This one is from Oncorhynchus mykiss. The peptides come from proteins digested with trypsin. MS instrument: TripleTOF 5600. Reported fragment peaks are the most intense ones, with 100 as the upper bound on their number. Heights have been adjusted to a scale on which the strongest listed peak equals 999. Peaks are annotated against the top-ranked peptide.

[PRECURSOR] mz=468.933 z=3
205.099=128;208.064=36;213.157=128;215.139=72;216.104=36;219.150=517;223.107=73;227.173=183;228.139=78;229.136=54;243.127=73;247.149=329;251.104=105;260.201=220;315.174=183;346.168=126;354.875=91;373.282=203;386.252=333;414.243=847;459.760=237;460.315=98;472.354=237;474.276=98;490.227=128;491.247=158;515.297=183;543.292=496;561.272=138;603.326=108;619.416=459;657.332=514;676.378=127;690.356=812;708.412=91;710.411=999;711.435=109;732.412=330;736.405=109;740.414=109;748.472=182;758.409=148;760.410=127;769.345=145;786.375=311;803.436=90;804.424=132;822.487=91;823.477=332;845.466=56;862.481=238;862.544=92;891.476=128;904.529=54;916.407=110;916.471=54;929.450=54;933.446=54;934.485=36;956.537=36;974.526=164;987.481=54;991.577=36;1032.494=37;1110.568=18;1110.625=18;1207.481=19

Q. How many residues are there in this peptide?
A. Residues: 12.

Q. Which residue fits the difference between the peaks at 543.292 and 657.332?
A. Here the gap is 114.040, a match for asparagine (N) with its residue mass of 114.043.

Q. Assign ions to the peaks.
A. 260.201 y2, 373.282 y3, 472.354 y4, 619.416 y5, 748.472 y6, 315.174 b3, 414.243 b4, 543.292 b5, 657.332 b6, 786.375 b7, 933.446 b8, 1032.494 b9, 845.466 y7-NH3, 974.526 y8-NH3, 769.345 b7-NH3, 916.407 b8-NH3, 386.252 a4, 515.297 a5

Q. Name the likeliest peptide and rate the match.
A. RASVENEFVLLK
Conf.: almost certain, 99%

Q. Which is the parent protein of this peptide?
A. Keratin 5 (A0A8C7UKQ5), residues 739 to 750; it is shared, with other genes numbering 12.